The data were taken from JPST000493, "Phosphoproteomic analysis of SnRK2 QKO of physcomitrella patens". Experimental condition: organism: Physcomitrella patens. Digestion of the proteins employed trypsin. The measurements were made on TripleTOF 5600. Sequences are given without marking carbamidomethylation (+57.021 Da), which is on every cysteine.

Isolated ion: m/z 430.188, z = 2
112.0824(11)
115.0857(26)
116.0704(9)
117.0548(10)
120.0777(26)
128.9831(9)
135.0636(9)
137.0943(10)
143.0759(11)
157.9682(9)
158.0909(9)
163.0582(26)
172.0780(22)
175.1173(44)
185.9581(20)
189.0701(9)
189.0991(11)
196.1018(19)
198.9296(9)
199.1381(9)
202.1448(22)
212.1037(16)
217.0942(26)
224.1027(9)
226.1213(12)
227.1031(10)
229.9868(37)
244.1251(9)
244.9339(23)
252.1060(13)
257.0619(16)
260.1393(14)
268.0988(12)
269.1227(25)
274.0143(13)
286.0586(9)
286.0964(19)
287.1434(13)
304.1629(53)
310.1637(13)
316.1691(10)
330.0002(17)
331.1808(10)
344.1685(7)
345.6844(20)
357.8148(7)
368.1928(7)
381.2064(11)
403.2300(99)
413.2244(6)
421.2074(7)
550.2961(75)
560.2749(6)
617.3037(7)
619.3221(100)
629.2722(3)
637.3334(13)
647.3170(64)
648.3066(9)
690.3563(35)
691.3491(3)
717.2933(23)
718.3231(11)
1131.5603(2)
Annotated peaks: {"y1 +R": 175.1173, "y2 +E": 304.1629, "y3 +V": 403.2300, "y4 +F": 550.2961, "y5 +S[Phospho]": 717.2933, "y1-NH3": 158.0909, "y5-H3PO4": 619.3221, "y5-H3PO4 2+": 310.1637, "y6-H3PO4": 690.3563, "y6-H3PO4 2+": 345.6844, "b3-H3PO4": 212.1037, "a2": 115.0857, "parent-H3PO4 2+": 381.2064}
Peptide matches:
- AAS[Phospho]FVER: confident, 99%
Modifications: phosphorylation on S3
Chemical formula: C34H55N10O14P
Monoisotopic mass: 858.3637 Da
Matched intensity: 43%
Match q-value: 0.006
Residues whose order the peaks leave open: none